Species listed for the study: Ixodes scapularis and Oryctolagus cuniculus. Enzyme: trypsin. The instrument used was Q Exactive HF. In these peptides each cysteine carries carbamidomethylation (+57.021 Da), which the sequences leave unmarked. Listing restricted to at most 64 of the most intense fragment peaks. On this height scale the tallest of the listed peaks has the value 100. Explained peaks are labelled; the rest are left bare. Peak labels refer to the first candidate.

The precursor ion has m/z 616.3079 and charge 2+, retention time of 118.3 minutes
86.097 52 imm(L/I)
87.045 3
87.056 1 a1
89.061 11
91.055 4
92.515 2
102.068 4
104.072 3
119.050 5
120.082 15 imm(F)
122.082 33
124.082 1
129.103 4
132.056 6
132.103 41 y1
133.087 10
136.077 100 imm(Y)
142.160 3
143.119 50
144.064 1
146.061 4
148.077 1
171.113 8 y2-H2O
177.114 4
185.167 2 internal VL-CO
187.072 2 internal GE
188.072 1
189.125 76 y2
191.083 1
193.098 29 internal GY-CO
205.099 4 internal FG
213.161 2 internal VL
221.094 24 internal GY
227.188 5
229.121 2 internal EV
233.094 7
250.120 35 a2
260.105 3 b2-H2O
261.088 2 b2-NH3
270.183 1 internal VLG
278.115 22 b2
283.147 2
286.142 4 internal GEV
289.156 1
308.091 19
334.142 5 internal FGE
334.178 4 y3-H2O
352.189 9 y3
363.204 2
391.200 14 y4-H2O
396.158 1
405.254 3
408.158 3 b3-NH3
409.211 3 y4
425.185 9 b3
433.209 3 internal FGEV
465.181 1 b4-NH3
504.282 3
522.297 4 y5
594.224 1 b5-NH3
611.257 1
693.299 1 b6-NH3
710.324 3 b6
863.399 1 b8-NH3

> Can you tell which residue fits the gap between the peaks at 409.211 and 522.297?
Gap 113.086: leucine or isoleucine (L/I), residue mass 113.084.

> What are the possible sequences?
NYFGEVLGYGL, very high, 99%